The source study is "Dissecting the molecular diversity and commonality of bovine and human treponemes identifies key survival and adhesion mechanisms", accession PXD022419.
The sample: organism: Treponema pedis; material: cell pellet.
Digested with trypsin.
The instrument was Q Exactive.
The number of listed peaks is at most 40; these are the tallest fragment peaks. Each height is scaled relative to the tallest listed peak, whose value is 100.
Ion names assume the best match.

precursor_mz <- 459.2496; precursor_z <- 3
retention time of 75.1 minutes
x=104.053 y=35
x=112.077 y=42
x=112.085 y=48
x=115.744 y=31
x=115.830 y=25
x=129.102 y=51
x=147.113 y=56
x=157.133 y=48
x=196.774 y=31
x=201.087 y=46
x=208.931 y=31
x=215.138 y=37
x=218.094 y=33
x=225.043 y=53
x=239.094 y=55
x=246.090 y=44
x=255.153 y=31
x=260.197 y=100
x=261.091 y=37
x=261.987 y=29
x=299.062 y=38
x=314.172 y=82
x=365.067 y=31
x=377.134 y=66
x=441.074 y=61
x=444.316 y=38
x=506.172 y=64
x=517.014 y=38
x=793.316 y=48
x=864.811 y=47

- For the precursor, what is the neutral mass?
  1374.727 Da, which is the difference m/z − 1.00728 multiplied by 3.

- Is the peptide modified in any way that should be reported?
  No, nothing to report.

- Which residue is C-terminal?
  Residue: lysine (K).

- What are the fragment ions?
  147.113: y(1)+ +K, 260.197: y(2)+ +I, 444.316: y(4)+ +AI, 246.090: b(2)+ +NM, 377.134: b(3)+ +M, 506.172: b(4)+ +E, 129.102: y(1)-H2O+, 218.094: a(2)+, 314.172: internal EIA, 104.053: imm M

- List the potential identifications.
  1. NMMEIALEAIIK (confidence 99%)

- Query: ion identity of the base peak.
  m/z 260.197: y(2)+, the last 2 residues (IK), charge 1+.

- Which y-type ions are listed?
  y1, y2 and y4.

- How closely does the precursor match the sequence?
  By calculation the m/z is 459.2490, which means an error of +1.4 ppm.